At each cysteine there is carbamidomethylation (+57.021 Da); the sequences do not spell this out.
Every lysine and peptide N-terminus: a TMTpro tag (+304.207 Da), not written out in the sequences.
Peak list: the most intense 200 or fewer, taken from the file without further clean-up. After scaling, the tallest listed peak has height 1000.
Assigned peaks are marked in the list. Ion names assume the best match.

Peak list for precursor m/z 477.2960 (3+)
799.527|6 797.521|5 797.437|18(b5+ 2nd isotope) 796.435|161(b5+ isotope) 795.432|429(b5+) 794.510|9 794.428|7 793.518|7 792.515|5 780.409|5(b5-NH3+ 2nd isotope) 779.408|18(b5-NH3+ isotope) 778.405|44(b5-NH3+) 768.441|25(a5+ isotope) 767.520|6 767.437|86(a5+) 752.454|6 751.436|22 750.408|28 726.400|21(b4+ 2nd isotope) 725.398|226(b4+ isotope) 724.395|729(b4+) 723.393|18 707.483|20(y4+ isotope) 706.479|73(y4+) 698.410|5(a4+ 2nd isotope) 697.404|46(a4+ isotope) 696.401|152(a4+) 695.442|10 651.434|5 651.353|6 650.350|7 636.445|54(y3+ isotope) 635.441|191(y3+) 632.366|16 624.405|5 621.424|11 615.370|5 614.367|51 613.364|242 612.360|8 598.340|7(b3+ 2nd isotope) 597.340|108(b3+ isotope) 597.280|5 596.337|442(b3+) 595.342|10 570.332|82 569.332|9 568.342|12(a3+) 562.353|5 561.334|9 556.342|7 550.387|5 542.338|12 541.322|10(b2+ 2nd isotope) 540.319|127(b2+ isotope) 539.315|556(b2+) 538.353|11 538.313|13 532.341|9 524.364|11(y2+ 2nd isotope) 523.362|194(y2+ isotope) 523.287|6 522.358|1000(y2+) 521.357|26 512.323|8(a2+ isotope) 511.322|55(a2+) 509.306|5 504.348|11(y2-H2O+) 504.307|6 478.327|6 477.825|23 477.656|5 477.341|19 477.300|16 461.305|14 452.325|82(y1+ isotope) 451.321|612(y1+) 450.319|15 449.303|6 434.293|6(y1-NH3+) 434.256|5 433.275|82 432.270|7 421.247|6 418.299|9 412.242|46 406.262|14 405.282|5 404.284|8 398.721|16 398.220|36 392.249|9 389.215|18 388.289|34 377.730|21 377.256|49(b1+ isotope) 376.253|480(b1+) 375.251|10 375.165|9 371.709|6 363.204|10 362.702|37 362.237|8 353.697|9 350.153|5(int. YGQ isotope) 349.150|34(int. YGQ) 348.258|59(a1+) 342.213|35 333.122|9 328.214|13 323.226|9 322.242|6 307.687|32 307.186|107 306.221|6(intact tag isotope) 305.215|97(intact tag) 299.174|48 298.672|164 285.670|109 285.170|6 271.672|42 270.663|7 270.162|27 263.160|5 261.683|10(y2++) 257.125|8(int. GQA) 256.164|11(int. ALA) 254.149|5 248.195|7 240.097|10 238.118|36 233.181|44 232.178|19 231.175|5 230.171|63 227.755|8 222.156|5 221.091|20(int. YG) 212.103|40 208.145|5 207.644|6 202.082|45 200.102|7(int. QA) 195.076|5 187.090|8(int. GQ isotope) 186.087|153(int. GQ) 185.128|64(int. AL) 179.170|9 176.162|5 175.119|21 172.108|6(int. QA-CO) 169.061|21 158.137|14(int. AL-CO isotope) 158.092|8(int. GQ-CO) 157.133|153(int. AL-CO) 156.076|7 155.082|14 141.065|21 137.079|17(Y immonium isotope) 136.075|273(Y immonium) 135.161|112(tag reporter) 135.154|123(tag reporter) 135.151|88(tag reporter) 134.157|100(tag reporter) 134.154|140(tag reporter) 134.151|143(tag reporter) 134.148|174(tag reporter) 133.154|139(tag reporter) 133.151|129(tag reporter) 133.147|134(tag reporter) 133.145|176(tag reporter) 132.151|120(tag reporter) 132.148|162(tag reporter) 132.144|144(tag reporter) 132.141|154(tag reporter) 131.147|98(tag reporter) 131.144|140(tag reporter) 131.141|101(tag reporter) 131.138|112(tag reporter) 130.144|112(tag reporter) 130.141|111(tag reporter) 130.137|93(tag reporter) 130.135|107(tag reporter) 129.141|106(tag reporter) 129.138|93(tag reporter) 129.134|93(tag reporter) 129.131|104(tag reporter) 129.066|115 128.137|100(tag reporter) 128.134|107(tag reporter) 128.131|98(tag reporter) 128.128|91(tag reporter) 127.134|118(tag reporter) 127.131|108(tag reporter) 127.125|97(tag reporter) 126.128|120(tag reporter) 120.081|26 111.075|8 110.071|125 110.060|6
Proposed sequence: AYGQALAK (firm, 99%)
Calculated monoisotopic mass: 1428.8586 Da; Explained intensity: 82%; Backbone bonds with an ion: 7 of 7; From protein: Transketolase (TKT, P29401); Organism: Homo sapiens; Order not shown by the fragments: none

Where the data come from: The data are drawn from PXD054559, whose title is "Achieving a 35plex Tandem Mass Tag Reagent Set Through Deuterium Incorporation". This one is from Homo sapiens. Sample conditions: material: cells. Peptides were generated by digestion with trypsin. Spectra were acquired by HCD fragmentation.